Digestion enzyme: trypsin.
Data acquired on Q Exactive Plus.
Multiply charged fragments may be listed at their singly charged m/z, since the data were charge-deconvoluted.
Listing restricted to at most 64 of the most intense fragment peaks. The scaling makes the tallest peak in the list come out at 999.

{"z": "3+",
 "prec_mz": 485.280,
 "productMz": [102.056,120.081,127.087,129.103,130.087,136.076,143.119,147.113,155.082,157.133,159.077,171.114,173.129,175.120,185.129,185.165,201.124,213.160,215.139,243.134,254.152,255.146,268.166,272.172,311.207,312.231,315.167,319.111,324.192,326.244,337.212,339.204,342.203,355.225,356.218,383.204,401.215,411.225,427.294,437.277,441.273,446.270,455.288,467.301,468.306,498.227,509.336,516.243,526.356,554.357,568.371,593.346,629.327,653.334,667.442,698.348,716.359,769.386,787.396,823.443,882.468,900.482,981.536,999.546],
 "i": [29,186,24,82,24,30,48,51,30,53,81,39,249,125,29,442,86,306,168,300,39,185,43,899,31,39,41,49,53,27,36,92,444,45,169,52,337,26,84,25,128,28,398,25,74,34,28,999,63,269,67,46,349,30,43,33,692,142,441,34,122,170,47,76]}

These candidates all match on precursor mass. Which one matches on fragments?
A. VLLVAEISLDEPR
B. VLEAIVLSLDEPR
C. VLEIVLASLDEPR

C, namely VLEIVLASLDEPR. Matching b and y ions: 9 for A, 9 for B and 15 for C.

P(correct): 99%
Fragment assignments:
102.056,imm(E)
157.133,internal-LA-CO
159.077,internal-AS
173.129,internal-SL-CO
175.120,y(1)
185.129,internal-LA
185.165,a(2)
201.124,internal-SL
213.160,b(2)
215.139,internal-LE-CO
243.134,internal-LE
255.146,y(2)-NH3
272.172,y(2)
315.167,y(5) 2+
324.192,b(3)-H2O
326.244,internal-IVL
342.203,b(3)
356.218,internal-LEI
383.204,y(3)-H2O
401.215,y(3)
427.294,a(4)
437.277,b(4)-H2O
455.288,b(4)
498.227,y(4)-H2O
516.243,y(4)
554.357,b(5)
629.327,y(5)
667.442,b(6)
698.348,y(6)-H2O
716.359,y(6)
769.386,y(7)-H2O
787.396,y(7)
882.468,y(8)-H2O
900.482,y(8)
981.536,y(9)-H2O
999.546,y(9)